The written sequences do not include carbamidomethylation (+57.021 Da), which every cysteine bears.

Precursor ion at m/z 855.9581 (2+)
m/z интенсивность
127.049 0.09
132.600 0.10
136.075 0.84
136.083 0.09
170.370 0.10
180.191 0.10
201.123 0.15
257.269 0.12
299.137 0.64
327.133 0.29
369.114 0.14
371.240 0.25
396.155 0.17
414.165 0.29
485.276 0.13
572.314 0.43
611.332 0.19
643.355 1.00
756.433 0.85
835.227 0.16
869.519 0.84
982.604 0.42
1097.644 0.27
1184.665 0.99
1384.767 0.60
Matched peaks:
  136.075 Y immonium
  201.123 int(SL)
  299.137 a2
  327.133 b2
  371.240 y3
  396.155 b3-H2O
  414.165 b3
  485.276 y4
  572.314 y5
  643.355 y6
  756.433 y7
  869.519 y8
  982.604 y9
  1097.644 y10
  1184.665 y11
  1384.767 y13
Shortlist:
* YYSLSDLLLASNPVR (0.99)
Formula: C78H123N19O24
Monoisotopic mass: 1709.8988 Da
Explained intensity: 88%
Bond coverage: 11 of 14
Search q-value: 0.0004
Protein match: Fasciclin-like arabinogalactan protein 6 (FLA6, Q9SIL7)
Order not shown by the fragments: P13-R15

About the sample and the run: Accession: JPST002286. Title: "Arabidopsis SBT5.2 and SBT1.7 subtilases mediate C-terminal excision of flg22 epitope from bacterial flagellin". Apoplastic fluid or o-chlorophenol-extracted culture medium proteins (or gel pieces) reduced with TCEP, alkylated, Lys-C/trypsin digested, C18 desalted; flagellin digests extracted without trypsin. Nano-LC C18, Q Exactive DDA, HCD top10. Sample details: organism: Arabidopsis thaliana; strain: Columbia; material: native 2D gel piece of submerged culture medium; genotype: wild type; medium: B5 liquid medium with 1% sucrose; extract: in-gel Lys-C/trypsin digest. Protease for the digest: trypsin. Instrument: Q Exactive (fragmentation by HCD).